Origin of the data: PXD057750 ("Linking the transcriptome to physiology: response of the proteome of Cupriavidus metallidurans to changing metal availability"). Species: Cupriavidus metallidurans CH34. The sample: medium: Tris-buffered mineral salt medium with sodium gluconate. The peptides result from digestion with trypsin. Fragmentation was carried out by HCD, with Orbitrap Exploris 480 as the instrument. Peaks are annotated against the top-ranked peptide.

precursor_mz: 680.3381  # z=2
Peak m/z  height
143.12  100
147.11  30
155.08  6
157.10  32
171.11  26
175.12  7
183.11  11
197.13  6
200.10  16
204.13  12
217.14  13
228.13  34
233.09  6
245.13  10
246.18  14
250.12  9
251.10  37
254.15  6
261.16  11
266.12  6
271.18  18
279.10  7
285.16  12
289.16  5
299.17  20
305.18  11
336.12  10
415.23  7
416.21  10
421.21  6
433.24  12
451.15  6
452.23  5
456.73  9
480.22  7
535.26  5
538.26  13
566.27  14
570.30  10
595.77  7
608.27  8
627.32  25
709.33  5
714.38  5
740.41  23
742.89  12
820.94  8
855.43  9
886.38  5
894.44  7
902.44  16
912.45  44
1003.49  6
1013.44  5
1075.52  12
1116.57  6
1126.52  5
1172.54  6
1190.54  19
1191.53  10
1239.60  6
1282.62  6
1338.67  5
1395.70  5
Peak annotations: 147.11 = y1 +K, 204.13 = y2 +G, 305.18 = y3 +T, 433.24 = y4 +Q, 570.30 = y5 +H, 627.32 = y6 +G, 740.41 = y7 +L, 855.43 = y8 +D, 912.45 = y9 +G, 456.73 = y9^2, 1075.52 = y10 +Y, 538.26 = y10^2, 171.11 = b2 +GI, 285.16 = b3 +N, 415.23 = y4-H2O, 416.21 = y4-NH3, 894.44 = y9-H2O, 1172.54 = y11-NH3, 143.12 = a2, 228.13 = internal IN, 266.12 = internal HQ, 336.12 = internal YGD
Top candidate: GINYGDLGHQTGK [99%]
Mods: none | Chemical formula: C58H90N18O20 | Calculated mass: 1358.6579 Da | Precursor error: +2.8 ppm | Share of listed intensity explained: 51% | Protein match: ABC transporter, periplasmic substrate-binding protein (Rmet_1211, Q1LP29) | Observed mass: 1358.662 Da | Peptide ends: one end was not made by the enzyme